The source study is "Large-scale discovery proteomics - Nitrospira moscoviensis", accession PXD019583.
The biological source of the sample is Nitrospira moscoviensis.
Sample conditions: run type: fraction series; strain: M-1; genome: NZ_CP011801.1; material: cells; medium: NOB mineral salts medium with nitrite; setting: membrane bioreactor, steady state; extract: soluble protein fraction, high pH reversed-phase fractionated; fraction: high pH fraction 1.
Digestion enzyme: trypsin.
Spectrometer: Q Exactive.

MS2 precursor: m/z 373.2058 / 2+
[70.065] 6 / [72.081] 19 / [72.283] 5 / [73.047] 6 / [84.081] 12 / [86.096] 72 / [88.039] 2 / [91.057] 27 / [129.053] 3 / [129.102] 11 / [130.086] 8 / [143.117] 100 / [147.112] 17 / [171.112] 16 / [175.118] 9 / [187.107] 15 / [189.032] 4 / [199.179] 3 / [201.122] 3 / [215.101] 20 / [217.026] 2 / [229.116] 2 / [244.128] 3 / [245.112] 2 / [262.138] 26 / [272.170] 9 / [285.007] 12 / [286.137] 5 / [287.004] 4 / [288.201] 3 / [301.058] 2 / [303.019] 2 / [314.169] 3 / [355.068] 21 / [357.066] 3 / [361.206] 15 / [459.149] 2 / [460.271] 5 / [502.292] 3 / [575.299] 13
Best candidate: GLDVVDK (prob. 99%)
Mods: none | Molecular formula: C32H56N8O12 | Theoretical neutral mass: 744.4018 Da | Precursor mass error: -6.3 ppm | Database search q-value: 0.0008 | Source protein: Peptidyl-prolyl cis-trans isomerase (ppiC, A0A0K2GG93) | Precursor neutral mass: 744.397 Da
Marked peaks: 72.081 Imm-V; 84.081 Imm-K-NH3; 86.096 Imm-L/I; 88.039 Imm-D; 129.102 y1-H2O; 130.086 y1-NH3; 143.117 a2; 147.112 y1; 171.112 b2; 187.107 internal DV-CO; 201.122 internal LD-CO; 215.101 internal DV; 229.116 internal LD; 244.128 y2-H2O; 245.112 y2-NH3; 262.138 y2; 286.137 b3; 314.169 internal DVV; 361.206 y3; 460.271 y4; 575.299 y5